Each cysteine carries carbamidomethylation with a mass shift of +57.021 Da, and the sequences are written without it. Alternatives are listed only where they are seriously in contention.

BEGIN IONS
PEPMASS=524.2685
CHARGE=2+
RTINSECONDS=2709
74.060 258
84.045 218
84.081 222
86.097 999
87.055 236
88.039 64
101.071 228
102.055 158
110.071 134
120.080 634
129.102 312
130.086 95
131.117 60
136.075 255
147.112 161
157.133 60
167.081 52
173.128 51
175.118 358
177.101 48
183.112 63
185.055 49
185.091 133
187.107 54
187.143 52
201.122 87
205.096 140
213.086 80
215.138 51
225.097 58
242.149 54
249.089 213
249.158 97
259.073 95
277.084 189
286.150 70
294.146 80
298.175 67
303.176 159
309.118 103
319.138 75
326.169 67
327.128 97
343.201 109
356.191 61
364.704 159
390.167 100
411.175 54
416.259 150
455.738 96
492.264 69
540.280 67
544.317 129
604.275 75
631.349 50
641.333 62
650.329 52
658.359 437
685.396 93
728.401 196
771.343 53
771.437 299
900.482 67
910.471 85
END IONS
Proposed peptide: M(ox)ELNQLQR (prob. 99%)
Elemental formula: C42H74N14O15S
Precursor mass error: +4.4 ppm
Bond coverage: 7 of 7
Source protein: Periplakin (PPL, A0A671V0I1)
Order not fixed by the main ion series: none
Labelled peaks: immonium E-H2O = 84.045, immonium L/I = 86.097, immonium N = 87.055, immonium Q = 101.071, immonium E = 102.055, y1 = 175.118, b2-CH4SO = 213.086, a2 = 249.089, b2-H2O = 259.073, b2 = 277.084, y2-NH3 = 286.150, y2 = 303.176, b3-CH4SO = 326.169, int(LNQ) = 356.191, b3 = 390.167, y3 = 416.259, p-CH4SO 2+ = 492.264, y4 = 544.317, y5-NH3 = 641.333, y5 = 658.359, y6 = 771.437, y7 = 900.482

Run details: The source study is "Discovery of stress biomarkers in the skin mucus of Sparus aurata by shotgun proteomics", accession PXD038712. The material is from Sparus aurata. Sample details: material: skin mucus; treatment: hypoxia. The proteins had been digested by trypsin. Run on Q Exactive.